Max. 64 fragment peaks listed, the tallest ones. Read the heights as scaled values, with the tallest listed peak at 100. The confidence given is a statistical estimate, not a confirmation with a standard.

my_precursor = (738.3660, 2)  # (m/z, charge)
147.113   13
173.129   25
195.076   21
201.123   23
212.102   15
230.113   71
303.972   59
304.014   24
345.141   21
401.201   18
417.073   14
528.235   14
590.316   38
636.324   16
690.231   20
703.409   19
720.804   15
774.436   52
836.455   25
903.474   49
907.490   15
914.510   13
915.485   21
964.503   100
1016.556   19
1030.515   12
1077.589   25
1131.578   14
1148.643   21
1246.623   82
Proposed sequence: TQDDLEALTNDIK (high, 99%)
Modified residues: none
Formula: C61H102N16O26
Calculated monoisotopic mass: 1474.7151 Da
Precursor error: +1.6 ppm
Matched intensity: 45%
Source protein: Syntaxin-3 (stx3b, Q6PHV0)
Location: 70-82
Measured neutral mass: 1474.717 Da
Annotation: 147.11 -> y1, 590.32 -> y5, 703.41 -> y6, 774.44 -> y7, 903.47 -> y8, 1016.56 -> y9, 1131.58 -> y10, 1246.62 -> y11, 230.11 -> b2, 345.14 -> b3, 212.10 -> b2-H2O

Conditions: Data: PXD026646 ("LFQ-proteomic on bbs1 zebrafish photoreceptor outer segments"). Origin (species): Danio rerio. Conditions of this sample: material: photoreceptor outer segments (retina); genotype: wild type sibling; time: adult, 5 months; extract: sucrose gradient enriched outer segments. Proteins were digested with trypsin. Note that the data were acquired on Q Exactive HF with HCD fragmentation.